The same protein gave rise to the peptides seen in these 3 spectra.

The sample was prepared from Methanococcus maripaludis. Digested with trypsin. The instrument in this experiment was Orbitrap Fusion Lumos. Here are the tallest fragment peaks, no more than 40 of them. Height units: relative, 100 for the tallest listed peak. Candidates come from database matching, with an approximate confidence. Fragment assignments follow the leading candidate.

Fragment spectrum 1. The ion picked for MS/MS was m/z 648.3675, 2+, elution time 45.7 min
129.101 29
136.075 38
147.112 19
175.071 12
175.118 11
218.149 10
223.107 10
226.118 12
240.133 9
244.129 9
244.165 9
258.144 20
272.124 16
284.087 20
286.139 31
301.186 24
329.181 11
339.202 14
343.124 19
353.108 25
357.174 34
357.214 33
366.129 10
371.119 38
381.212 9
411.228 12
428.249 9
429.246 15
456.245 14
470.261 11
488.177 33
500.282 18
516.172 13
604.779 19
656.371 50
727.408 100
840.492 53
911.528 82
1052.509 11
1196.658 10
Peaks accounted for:
mz,ion
129.101,y1-H2O
147.112,y1
244.129,a3
244.165,y2
272.124,b3
286.139,internal DGI
301.186,y3
357.174,internal DGIA
428.249,a5
429.246,y4
456.245,b5
500.282,y5
656.371,y7
727.408,y8
840.492,y9
911.528,y10
1196.658,y13
Ranked matches:
1) VDGIAIAGVAQGPK 99%

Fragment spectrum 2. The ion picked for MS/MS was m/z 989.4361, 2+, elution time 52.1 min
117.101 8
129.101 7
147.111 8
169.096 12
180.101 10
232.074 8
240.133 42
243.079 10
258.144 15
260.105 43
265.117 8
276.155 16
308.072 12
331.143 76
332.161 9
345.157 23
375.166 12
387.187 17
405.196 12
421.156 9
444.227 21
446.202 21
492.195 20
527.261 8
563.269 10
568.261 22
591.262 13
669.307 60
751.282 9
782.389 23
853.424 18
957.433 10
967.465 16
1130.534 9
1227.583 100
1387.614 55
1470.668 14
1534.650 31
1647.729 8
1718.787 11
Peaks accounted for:
mz,ion
129.101,y1-H2O
147.111,y1
232.074,internal C[Carbamidomethyl]A
258.144,y2-H2O
260.105,b2
265.117,internal TY
276.155,y2
308.072,internal M[Oxidation]C[Carbamidomethyl]
331.143,b3
332.161,internal ALM[Oxidation]
345.157,internal C[Carbamidomethyl]AL
375.166,internal PYN
387.187,y3-H2O
405.196,y3
421.156,internal LM[Oxidation]C[Carbamidomethyl]
444.227,b4
446.202,internal PYNA
492.195,internal C[Carbamidomethyl]ALM[Oxidation]
527.261,b5-CH4SO
563.269,a5
568.261,y4
591.262,b5
669.307,y5
751.282,b6
782.389,y6
853.424,y7
957.433,parent-CH4SO^2
967.465,y8
1130.534,y9
1227.583,y10
1387.614,y11
1534.650,y12
1647.729,y13
1718.787,y14
Ranked matches:
1) VC[Carbamidomethyl]ALM[Oxidation]C[Carbamidomethyl]PYNAITYEEK 99%

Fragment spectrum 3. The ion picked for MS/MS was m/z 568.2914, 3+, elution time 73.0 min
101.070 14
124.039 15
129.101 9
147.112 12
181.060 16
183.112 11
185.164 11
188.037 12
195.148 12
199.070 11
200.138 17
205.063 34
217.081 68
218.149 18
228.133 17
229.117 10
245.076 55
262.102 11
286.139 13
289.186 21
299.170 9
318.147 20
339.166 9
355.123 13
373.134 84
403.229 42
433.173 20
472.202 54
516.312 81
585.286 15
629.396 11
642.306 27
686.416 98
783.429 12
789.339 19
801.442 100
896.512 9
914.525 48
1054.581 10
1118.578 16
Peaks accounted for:
mz,ion
101.070,immonium Q
129.101,y1-H2O
147.112,y1
200.138,y2-H2O
205.063,internal GM[Oxidation]
217.081,a2
218.149,y2
228.133,internal QV
229.117,internal ID
245.076,b2
286.139,internal IDG
289.186,y3
299.170,internal LNA
318.147,internal IGM[Oxidation]
355.123,b3-H2O
373.134,b3
403.229,y4
433.173,internal GM[Oxidation]ID
472.202,b4
516.312,y5
585.286,b5
629.396,y6
642.306,b6
686.416,y7
783.429,y8-H2O
789.339,b7
801.442,y8
896.512,y9-H2O
914.525,y9
1054.581,y11-CH4SO
1118.578,y11
Ranked matches:
1) DEQVIGM[Oxidation]IDGILNAAK 99%

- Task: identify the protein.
  H(2)/formate:CoB-CoM heterodisulfide,ferredoxin reductase subunit A (hdrA, Q6LWL2).

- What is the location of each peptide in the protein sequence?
  VDGIAIAGVAQGPK (532-545), VCALMCPYNAITYEEK (589-604), DEQVIGMIDGILNAAK (639-654).

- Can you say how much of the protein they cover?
  Of 658 residues, they cover 46 (7%).